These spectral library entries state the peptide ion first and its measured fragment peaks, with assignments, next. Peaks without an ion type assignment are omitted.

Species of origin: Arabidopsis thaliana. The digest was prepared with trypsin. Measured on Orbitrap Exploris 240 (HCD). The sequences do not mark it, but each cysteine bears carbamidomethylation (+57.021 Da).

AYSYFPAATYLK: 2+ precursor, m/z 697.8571
- [120.08, 43] imm. F
- [129.10, 19] y1-H2O
- [130.09, 6] y1-NH3
- [136.08, 100] imm. Y
- [147.11, 14] y1
- [169.10, 14] internal PA
- [207.11, 69] a2
- [223.11, 17] internal YS-CO
- [235.11, 26] b2
- [240.14, 6] internal PAA
- [251.10, 13] internal YS
- [260.20, 6] y2
- [304.13, 15] b3-H2O
- [322.14, 14] b3
- [341.18, 5] internal PAAT
- [382.22, 7] y7++
- [423.27, 6] y3
- [504.24, 7] internal PAATY
- [524.31, 7] y4
- [595.35, 6] y5
- [617.33, 5] internal PAATYL
- [666.39, 5] y6
- [763.44, 59] y7
- [910.51, 20] y8
- [1073.56, 9] y9
- [1160.60, 19] y10
Conf.: confident, 99%

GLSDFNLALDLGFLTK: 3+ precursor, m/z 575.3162
- [120.08, 74] imm. F
- [129.10, 11] y1-H2O
- [143.12, 100] a2
- [147.11, 12] y1
- [171.11, 27] b2
- [183.11, 6] internal LS-H2O
- [201.12, 10] internal LS
- [229.12, 9] internal LD
- [248.16, 16] y2
- [262.12, 11] internal FN
- [361.25, 9] y3
- [433.21, 5] internal DLGF
- [565.33, 14] y5
- [617.25, 5] b6-NH3
- [634.28, 6] b6
- [678.42, 18] y6
- [793.45, 15] y7
- [906.54, 12] y8
- [977.56, 8] y9
Conf.: confident, 99%

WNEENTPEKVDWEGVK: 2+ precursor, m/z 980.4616
- [129.10, 52] y1-H2O
- [130.09, 25] y1-NH3
- [147.11, 45] y1
- [159.09, 71] imm. W
- [244.09, 19] internal NE
- [284.10, 29] b2-NH3
- [301.13, 32] b2
- [303.20, 41] y3
- [430.17, 20] b3
- [432.25, 13] y4
- [618.33, 39] y5
- [733.35, 29] y6
- [765.87, 15] y13++
- [830.40, 16] y14++
- [887.42, 21] y15++
- [971.47, 66] precursor-H2O++
- [971.96, 76] precursor-NH3++
- [1186.61, 100] y10
- [1287.67, 16] y11
- [1342.60, 16] b11
- [1401.72, 19] y12
Conf.: confident, 99%

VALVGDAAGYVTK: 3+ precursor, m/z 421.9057
- [129.10, 100] y1-H2O
- [130.09, 14] y1-NH3
- [136.08, 72] imm. Y
- [143.12, 24] a2
- [147.11, 30] y1
- [171.11, 31] b2
- [248.16, 31] y2
- [284.20, 21] b3
- [347.23, 17] y3
- [567.32, 51] y5
- [638.35, 19] y6
Conf.: confident, 99%